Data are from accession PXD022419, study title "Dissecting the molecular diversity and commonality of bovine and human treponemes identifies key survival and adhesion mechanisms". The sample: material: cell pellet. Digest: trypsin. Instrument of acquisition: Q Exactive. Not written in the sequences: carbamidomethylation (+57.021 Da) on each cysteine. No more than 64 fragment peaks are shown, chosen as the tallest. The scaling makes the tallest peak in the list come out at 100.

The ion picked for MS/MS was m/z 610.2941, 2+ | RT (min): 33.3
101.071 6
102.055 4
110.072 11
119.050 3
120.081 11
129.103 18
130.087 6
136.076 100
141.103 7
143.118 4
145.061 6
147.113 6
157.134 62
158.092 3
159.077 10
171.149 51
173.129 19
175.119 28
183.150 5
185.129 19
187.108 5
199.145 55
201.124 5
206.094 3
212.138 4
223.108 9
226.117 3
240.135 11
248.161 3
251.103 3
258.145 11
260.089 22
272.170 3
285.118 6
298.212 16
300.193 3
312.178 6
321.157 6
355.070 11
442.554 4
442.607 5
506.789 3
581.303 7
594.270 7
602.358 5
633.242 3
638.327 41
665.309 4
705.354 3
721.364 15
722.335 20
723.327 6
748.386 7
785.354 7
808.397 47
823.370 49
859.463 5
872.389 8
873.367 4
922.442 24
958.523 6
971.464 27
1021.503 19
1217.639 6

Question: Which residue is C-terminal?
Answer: Arginine, i.e. R.

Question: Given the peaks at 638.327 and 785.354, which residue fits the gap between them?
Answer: The distance between the peaks is 147.027, which fits the residue mass of methionine (M) with oxidation, 147.035.

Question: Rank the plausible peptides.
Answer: AIYSM[Oxidation]GGSVYR
Assignment confidence: 0.99
Not ruled out: nothing close

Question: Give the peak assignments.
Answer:
imm(Y) 136.08
a2 157.13
y1-NH3 158.09
y1 175.12
b2 185.13
y2-NH3 321.16
y5 581.30
y6 638.33
y7-CH4SO 721.36
y7 785.35
y8-CH4SO 808.40
y8 872.39
y9-CH4SO 971.46

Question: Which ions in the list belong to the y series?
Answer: y1, y5, y6, y7 and y8.

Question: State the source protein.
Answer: Nucleoside hydrolase (FUT82_09765, A0A0B7GSZ1, Treponema phagedenis), residues 152 to 162.

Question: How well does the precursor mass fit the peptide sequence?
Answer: The calculated m/z equals 610.2924; accordingly, the error equals +2.7 ppm.

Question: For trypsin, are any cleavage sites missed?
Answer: No missed sites.